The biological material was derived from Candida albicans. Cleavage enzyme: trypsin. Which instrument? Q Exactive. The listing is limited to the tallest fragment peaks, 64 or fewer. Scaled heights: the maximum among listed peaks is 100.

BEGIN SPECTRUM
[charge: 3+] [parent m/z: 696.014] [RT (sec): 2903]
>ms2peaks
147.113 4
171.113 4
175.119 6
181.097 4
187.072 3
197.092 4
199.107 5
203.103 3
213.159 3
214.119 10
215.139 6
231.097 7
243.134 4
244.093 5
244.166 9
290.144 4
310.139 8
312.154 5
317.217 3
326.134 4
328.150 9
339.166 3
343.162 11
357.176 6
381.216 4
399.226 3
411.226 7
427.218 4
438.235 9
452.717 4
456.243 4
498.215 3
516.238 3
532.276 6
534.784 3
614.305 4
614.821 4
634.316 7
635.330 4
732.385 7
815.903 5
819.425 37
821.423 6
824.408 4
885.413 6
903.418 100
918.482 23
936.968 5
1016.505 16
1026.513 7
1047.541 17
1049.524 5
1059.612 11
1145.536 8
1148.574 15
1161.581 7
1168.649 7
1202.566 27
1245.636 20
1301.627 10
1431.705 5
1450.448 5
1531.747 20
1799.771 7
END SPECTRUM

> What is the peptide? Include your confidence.
VNELVTEVGELPGDESRDK 99%

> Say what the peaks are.
ion	m/z
y1	147.113
y5	634.316
y8	903.418
y9	1016.505
y10	1145.536
y11	1202.566
y12	1301.627
y14	1531.747
y15 2+	815.903
y17 2+	936.968
b2	214.119
b3	343.162
b4	456.243
y8-H2O	885.413
b2-NH3	197.092
b3-NH3	326.134
b4-H2O	438.235
internal GE	187.072
internal TE-CO	203.103
internal LV	213.159
internal EL-CO	215.139
internal TE	231.097
internal EL	243.134
internal NE	244.093
internal NEL-H2O	339.166
internal NEL	357.176
internal VGEL	399.226

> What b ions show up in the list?
b2, b3 and b4.

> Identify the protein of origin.
Clathrin light chain (CLC1, Q5AMQ2), residues 183 to 201.

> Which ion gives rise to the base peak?
Peak m/z 903.418 -> y8: the last 8 residues (PGDESRDK), charge 1+.

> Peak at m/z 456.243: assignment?
The peak at m/z 456.243 belongs to b4, i.e. the first 4 residues (VNEL), charge 1+.